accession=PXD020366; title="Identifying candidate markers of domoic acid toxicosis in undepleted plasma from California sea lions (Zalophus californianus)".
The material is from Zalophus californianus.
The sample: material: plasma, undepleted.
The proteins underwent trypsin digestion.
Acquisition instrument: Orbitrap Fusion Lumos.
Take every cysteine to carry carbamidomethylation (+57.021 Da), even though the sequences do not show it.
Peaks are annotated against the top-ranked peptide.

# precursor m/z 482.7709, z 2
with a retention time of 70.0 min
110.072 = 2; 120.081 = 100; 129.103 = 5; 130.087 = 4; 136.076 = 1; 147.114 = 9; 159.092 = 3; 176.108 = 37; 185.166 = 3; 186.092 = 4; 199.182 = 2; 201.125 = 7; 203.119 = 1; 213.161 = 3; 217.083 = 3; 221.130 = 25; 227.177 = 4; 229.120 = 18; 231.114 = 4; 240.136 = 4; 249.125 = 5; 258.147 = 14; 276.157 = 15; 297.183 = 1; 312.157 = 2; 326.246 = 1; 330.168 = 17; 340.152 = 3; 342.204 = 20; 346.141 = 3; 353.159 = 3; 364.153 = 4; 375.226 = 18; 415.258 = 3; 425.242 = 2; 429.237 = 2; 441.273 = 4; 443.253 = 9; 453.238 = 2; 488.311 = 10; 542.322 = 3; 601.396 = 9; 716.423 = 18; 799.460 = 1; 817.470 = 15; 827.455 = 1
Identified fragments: {"y1+": 147.114, "y2+": 276.157, "y3+": 375.226, "y4+": 488.311, "y5+": 601.396, "y6+": 716.423, "y7+": 817.470, "b2+": 249.125, "b3+": 364.153, "y1-H2O+": 129.103, "y1-NH3+": 130.087, "y2-H2O+": 258.147, "y7-H2O+": 799.460, "b2-H2O+": 231.114, "b3-H2O+": 346.141, "a2+": 221.130, "int. LV-CO": 185.166, "int. LL-CO": 199.182, "int. DL-CO": 201.125, "int. LV": 213.161, "int. TD": 217.083, "int. LL": 227.177, "int. DL": 229.120, "int. TDL-H2O": 312.157, "int. LLV": 326.246, "int. TDL": 330.168, "int. DLL": 342.204, "int. DLLV": 441.273, "int. TDLL": 443.253, "imm F": 120.081}
Match: FTDLLVEK - near certain
Monoisotopic mass: 963.5277 Da; From protein: Alpha-2-macroglobulin (LOC113922167, A0A6J2D0A8); Location: 74-81; Taxon: Zalophus californianus; Specificity: one end was not made by the enzyme; Residues the ladder does not order: none